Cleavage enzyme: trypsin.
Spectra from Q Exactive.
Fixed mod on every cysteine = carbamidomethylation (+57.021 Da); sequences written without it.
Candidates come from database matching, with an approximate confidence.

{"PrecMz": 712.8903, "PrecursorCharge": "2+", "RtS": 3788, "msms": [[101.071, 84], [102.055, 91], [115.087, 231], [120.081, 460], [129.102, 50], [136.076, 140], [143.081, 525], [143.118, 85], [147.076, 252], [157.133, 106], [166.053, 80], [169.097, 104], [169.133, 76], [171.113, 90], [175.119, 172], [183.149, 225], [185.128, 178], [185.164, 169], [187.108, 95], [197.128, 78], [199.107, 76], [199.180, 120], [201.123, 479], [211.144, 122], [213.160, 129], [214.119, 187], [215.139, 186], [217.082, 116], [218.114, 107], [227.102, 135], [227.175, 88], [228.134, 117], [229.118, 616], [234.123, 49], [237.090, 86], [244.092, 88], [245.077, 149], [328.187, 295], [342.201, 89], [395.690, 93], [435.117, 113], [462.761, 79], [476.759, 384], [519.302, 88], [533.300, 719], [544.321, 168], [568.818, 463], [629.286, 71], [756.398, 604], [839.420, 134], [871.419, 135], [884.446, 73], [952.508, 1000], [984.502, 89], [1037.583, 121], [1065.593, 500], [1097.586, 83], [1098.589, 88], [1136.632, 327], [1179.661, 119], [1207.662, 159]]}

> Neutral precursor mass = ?
The neutral mass is 1423.766 Da, from (m/z − 1.00728) × 2.

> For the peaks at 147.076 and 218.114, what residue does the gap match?
The gap amounts to 71.038; the matching residue is alanine (A) at residue mass 71.037.

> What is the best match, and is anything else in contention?
DEEVRPLLLAAAAG - confident

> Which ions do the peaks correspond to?
147.076 -> y2, 218.114 -> y3, 245.077 -> b2, 629.286 -> b5, 839.420 -> b7, 952.508 -> b8, 476.759 -> b8++, 1065.593 -> b9, 533.300 -> b9++, 1136.632 -> b10, 568.818 -> b10++, 1207.662 -> b11, 217.082 -> a2, 214.119 -> internal AAA, 102.055 -> Imm-E

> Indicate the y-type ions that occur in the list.
y2 and y3.

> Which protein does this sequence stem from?
EcsC family protein (Synpcc7942_1117, Q31P72), residues 113 to 126.